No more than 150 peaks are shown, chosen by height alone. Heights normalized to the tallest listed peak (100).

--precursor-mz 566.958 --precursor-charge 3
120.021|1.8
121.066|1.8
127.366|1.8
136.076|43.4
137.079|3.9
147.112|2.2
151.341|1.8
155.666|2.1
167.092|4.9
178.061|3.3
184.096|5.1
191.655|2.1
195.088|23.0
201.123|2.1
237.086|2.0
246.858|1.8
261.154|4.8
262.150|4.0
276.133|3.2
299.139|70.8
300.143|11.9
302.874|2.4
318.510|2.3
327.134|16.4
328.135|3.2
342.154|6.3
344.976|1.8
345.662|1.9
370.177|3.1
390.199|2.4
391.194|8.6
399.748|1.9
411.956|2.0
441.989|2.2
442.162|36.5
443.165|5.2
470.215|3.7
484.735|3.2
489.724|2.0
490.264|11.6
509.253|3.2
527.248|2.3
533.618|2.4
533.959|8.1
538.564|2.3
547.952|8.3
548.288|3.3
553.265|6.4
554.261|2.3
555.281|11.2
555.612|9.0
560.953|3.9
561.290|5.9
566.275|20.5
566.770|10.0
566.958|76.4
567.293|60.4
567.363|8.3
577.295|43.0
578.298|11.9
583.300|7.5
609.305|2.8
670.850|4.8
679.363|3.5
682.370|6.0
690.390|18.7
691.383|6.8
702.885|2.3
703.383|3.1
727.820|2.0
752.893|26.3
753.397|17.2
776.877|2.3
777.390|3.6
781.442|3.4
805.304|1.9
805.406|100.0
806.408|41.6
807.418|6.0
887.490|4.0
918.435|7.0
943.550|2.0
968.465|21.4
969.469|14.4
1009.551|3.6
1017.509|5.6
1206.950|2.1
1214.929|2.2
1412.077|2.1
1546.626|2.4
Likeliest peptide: GHFQLVVK(succ)HYEGGK [0.99]
Mods: succinylation on K8; Formula: C78H115N21O22; Bond coverage: 12 of 13; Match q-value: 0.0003; Species: Saccharomyces cerevisiae
Fragment assignments:
136.076 imm Y
137.079 imm Y isotope
147.112 y1
167.092 a2
195.088 b2
261.154 y3
342.154 b3
345.662 y6²⁺
390.199 y4
470.215 b4
509.253 y8²⁺
547.952 y13³⁺
548.288 y13³⁺ isotope
553.265 y5
560.953 prec-H2O³⁺
561.290 prec-NH3³⁺
566.958 prec³⁺
567.293 prec³⁺ isotope
583.300 b5
670.850 y11-NH3²⁺
679.363 y11²⁺
682.370 b6
752.893 y12²⁺
753.397 y12²⁺ isotope
776.877 b13²⁺
781.442 b7
918.435 y7
1009.551 b8
1017.509 y8

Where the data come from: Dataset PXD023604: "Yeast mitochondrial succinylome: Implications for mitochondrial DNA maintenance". Species: Saccharomyces cerevisiae. The study maps lysine succinylation of proteins in purified mitochondria of Saccharomyces cerevisiae. Mitoplasts from wild type and an LSC1 deletion strain (succinyl-CoA ligase subunit) were analysed in biological triplicates, with anti-succinyllysine enrichment and a protein background aliquot. Mitoplast proteins acetone-precipitated, reduced, alkylated, trypsin-digested, oxidised with H2O2, C18 SPE; 5% kept for protein background, 95% enriched with anti-succinyllysine antibody resin; LC-MS/MS on LTQ Orbitrap Elite. Sample conditions: material: mitochondria (mitoplasts); genotype: wild type; extract: anti-succinyllysine enrichment. Proteins were cut into peptides with trypsin. MS/MS on LTQ Orbitrap Elite, fragmentation by HCD.